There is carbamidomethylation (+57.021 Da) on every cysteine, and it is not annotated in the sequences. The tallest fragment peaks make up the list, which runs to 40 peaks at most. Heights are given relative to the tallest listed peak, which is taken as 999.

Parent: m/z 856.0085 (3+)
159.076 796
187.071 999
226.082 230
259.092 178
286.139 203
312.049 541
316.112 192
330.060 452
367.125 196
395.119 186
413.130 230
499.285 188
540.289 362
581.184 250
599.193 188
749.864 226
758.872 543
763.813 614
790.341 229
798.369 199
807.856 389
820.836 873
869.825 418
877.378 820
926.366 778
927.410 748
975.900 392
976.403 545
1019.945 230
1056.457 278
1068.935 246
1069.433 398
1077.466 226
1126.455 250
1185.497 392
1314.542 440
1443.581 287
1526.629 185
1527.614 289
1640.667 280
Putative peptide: GEENGEVINT(+79.97)EEEEEEEHQQK
Confidence: secure, 99%
Modifications: phosphorylation on T10; Theoretical neutral mass: 2565.0028 Da; Share of listed intensity explained: 75%; Cleavages seen: 13 of 20; Neutral mass: 2565.004 Da
Ion assignments:
159.076 796 a(2)
187.071 999 b(2)
226.082 230 ?
259.092 178 int EE
286.139 203 int GEV
312.049 541 ?
316.112 192 b(3)
330.060 452 ?
367.125 196 ?
395.119 186 ?
413.130 230 b(4)-NH3
499.285 188 ?
540.289 362 y(4)
581.184 250 ?
599.193 188 b(6)-NH3
749.864 226 ?
758.872 543 ?
763.813 614 y(12)-H3PO4²⁺
790.341 229 ?
798.369 199 y(6)
807.856 389 ?
820.836 873 y(13)-H3PO4²⁺
869.825 418 y(13)²⁺
877.378 820 y(14)-H3PO4²⁺
926.366 778 y(14)²⁺
927.410 748 y(7)
975.900 392 y(15)²⁺
976.403 545 y(15)²⁺ iso1
1019.945 230 y(17)-H3PO4²⁺
1056.457 278 y(8)
1068.935 246 y(17)²⁺
1069.433 398 y(17)²⁺ iso1
1077.466 226 ?
1126.455 250 ?
1185.497 392 y(9)
1314.542 440 y(10)
1443.581 287 y(11)
1526.629 185 y(12)-H3PO4
1527.614 289 y(12)-H3PO4 iso1
1640.667 280 y(13)-H3PO4

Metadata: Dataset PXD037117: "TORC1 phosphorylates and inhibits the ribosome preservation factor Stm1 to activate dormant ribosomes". Species in the dataset: Saccharomyces cerevisiae and Homo sapiens. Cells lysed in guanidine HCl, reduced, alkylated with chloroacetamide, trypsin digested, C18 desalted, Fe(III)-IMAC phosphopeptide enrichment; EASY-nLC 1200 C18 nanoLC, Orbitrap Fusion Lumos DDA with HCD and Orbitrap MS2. Source instrument: Orbitrap Fusion Lumos.